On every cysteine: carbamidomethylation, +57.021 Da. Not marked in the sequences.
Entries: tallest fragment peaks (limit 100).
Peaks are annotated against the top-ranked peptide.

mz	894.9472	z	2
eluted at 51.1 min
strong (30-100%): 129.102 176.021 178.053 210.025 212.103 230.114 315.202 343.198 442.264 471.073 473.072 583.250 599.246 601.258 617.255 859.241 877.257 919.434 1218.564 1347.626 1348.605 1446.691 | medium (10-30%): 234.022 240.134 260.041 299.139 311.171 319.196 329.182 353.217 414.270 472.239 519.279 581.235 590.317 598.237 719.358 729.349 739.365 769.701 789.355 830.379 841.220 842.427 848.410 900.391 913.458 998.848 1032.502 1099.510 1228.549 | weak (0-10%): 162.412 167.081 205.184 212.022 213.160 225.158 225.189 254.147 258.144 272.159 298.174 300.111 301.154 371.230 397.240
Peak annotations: 319.20 is y3 +KAT; 519.28 is y5 +AE; 590.32 is y6 +A; 719.36 is y7 +E; 848.41 is y8 +E; 919.43 is y9 +A; 1032.50 is y10 +I; 1218.56 is y12 +GE; 1347.63 is y13 +E; 1446.69 is y14 +V; 230.11 is b3 +ASA; 343.20 is b4 +L; 442.26 is b5 +V; 830.38 is y8-H2O; 212.10 is b3-H2O; 739.37 is b8-H2O; 315.20 is a4; 414.27 is a5; 254.15 is SAL-H2O internal; 272.16 is SAL internal; 311.17 is AEK-H2O internal; 329.18 is AEK internal; 371.23 is SALV internal
Call: ASALVEGEIAEEAAEKAT (confidence 0.99)
PTMs: none
Precursor mass error: +0.5 ppm
Explained intensity: 44%
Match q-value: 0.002
Protein: Caveolae-associated protein 2 (CAVIN2, O95810)
Organism: Homo sapiens
Order taken from the database: A1-A3, G7-E8, A14-E15, K16-T18

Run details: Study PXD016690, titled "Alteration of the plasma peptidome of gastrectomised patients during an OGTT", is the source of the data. In terms of species, the sample is from Homo sapiens. The study asks how gastric surgery changes the plasma gut hormone response to an oral glucose tolerance test. Plasma from gastrectomised and control individuals was profiled by peptidomics to monitor insulin and incretin peptides together. No enzymatic digestion preceded the measurement of these peptides. The instrument was Q Exactive.